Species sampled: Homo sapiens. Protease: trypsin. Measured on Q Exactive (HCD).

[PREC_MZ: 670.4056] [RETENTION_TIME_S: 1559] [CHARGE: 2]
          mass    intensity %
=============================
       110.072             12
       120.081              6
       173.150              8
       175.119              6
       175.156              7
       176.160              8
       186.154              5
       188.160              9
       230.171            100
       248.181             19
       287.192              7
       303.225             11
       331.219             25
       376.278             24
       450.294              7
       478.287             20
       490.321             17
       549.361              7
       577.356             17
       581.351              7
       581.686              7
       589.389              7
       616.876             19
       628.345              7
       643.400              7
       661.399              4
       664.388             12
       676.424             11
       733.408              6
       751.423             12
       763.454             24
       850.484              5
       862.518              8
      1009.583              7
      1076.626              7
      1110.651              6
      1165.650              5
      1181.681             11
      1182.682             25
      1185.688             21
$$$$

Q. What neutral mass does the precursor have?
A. 1338.797 Da [(m/z − 1.00728) × 2].

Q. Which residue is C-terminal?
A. K (lysine).

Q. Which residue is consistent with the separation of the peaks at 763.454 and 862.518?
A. The interval measures 99.064 and matches valine (V), residue mass 99.068.

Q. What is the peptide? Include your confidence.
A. [TMT6plex]-TFVSSVNK[TMT6plex]
Posterior probability: 99%

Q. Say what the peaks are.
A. 376.28 = y1; 490.32 = y2; 589.39 = y3; 676.42 = y4; 763.45 = y5; 862.52 = y6; 1009.58 = y7; 331.22 = b1; 478.29 = b2; 577.36 = b3; 664.39 = b4; 751.42 = b5; 850.48 = b6; 733.41 = b5-H2O; 303.23 = a1; 450.29 = a2; 549.36 = a3; 661.40 = parent-H2O 2+; 120.08 = F immonium; 230.17 = intact tag

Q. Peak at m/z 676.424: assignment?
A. The signal at m/z 676.424 corresponds to y4, namely the last 4 residues (SVNK), charge 1+.

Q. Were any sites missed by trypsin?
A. Zero.